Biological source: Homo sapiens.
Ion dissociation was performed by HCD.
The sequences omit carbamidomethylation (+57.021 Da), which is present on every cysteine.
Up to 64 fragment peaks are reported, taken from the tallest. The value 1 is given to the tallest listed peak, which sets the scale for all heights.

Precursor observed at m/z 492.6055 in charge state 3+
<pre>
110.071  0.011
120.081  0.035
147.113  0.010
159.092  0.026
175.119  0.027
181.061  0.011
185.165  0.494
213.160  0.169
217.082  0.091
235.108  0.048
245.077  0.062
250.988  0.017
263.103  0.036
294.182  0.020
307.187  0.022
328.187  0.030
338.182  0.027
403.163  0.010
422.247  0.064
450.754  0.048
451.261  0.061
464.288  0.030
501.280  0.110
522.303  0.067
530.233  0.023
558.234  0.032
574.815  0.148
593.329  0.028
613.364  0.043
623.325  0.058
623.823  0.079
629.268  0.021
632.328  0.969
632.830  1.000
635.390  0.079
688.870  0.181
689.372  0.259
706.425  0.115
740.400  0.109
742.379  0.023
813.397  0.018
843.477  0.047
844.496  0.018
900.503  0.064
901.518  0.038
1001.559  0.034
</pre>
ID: VIDFTGHALALYR
Probability correct: 99%
Modifications: none
Elemental formula: C69H106N18O18
Monoisotopic mass: 1474.7932 Da
Error: +1.0 ppm
Explained intensity: 87%
Cleavages seen: 12 of 12
Observed mass: 1474.795 Da
Order taken from the database: none
Marked peaks:
<pre>
110.071  0.011 [immonium H]
120.081  0.035 [immonium F]
147.113  0.010 [?]
159.092  0.026 [?]
175.119  0.027 [y1]
181.061  0.011 [?]
185.165  0.494 [a2]
213.160  0.169 [b2]
217.082  0.091 [?]
235.108  0.048 [int. DF-CO]
245.077  0.062 [?]
250.988  0.017 [?]
263.103  0.036 [int. DF]
294.182  0.020 [?]
307.187  0.022 [?]
328.187  0.030 [b3]
338.182  0.027 [y2]
403.163  0.010 [?]
422.247  0.064 [y7^2+]
450.754  0.048 [y8^2+]
451.261  0.061 [y3]
464.288  0.030 [?]
501.280  0.110 [y9^2+]
522.303  0.067 [y4]
530.233  0.023 [?]
558.234  0.032 [?]
574.815  0.148 [y10^2+]
593.329  0.028 [?]
613.364  0.043 [?]
623.325  0.058 [y11-H2O^2+]
623.823  0.079 [y11-H2O^2+ 13C]
629.268  0.021 [?]
632.328  0.969 [y11^2+]
632.830  1.000 [y11^2+ 13C]
635.390  0.079 [y5]
688.870  0.181 [y12^2+]
689.372  0.259 [y12^2+ 13C]
706.425  0.115 [y6]
740.400  0.109 [?]
742.379  0.023 [?]
813.397  0.018 [?]
843.477  0.047 [y7]
844.496  0.018 [?]
900.503  0.064 [y8]
901.518  0.038 [?]
1001.559  0.034 [y9]
</pre>